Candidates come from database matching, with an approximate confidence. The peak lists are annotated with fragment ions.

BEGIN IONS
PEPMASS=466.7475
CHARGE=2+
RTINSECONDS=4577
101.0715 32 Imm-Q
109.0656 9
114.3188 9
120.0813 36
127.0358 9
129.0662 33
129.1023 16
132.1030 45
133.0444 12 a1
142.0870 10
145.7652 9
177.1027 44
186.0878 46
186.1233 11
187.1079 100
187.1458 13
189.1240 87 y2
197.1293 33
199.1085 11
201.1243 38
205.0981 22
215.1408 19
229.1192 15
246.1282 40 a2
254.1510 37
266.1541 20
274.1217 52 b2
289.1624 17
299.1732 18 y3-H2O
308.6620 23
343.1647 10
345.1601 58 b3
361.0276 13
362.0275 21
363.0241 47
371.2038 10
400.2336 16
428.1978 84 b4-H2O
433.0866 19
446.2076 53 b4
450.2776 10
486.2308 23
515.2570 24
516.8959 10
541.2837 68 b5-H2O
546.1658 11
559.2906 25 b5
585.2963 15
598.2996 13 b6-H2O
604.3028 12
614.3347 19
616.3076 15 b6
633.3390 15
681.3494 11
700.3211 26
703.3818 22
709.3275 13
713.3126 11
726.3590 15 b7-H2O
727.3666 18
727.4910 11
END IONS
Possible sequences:
1. C(cam)LATIGQIG (high, 99%)
Elemental formula: C39H69N11O13S; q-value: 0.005; Residues whose order the peaks leave open: C1-L2, I8-G9

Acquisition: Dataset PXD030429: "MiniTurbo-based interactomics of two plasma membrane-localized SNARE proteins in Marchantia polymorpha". Sampled organism(s): Marchantia polymorpha. The proteins were cleaved with trypsin. Tandem mass spectra were obtained on Q Exactive by means of HCD fragmentation.